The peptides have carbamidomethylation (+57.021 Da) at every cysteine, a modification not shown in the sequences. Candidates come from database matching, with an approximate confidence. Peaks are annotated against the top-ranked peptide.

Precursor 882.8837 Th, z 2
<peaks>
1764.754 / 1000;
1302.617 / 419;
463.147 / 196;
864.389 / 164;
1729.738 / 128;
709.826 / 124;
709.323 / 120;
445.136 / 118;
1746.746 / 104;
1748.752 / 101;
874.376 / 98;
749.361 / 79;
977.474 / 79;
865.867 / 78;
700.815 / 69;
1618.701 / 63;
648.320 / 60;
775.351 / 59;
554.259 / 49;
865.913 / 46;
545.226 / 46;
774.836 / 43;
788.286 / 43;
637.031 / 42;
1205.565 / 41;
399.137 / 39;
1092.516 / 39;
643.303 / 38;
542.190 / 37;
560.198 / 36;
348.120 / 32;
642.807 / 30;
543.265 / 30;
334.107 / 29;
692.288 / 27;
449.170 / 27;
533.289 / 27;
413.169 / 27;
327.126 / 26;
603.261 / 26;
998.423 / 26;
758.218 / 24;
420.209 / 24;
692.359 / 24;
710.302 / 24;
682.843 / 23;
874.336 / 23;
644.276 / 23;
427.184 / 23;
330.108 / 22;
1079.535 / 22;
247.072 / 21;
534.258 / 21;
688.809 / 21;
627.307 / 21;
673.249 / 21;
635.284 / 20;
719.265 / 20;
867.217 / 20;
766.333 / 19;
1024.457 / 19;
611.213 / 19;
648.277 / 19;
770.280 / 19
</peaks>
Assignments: y4 (420.209), y5 +L (533.289), y6 +D (648.320), y7 +T (749.361), y8 +D (864.389), y9 +L (977.474), y11 +NN (1205.565), y12 +P (1302.617), y13^2+ +D (709.323), y14^2+ +M (774.836), b3 +ESM (348.120), b4 +D (463.147), b5 +P (560.198), b7 +NN (788.286), y12-18^2+ (642.807), y12-17^2+ (643.303), y13-17^2+ (700.815), y14-17^2+ (766.333), y15-17 (1618.701), b3-18 (330.108), b4-18 (445.136), b5-18 (542.190), b7-18 (770.280), precursor-17^2+ (874.376), precursor (1764.754), internal-MD (247.072), internal-DPN (327.126), internal-SMD (334.107), y13^2+ M+1 (709.826)
Peptide: ESMDPNNLDTDLDSAK, probability 99%
PTMs: none
Theoretical neutral mass: 1763.7520 Da
Precursor error: +0.5 ppm
Matched intensity: 71%
Protein: ER-retained PMA1-suppressing protein 1 (EPS1, P40557)
Location: 140-155
Organism: Saccharomyces cerevisiae
Order taken from the database: E1-S2, D13-K16

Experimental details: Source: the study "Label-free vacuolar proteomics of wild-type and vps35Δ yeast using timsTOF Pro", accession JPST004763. The analysed material came from Saccharomyces cerevisiae. Digested with trypsin. Measurements were performed with timsTOF Pro as the instrument.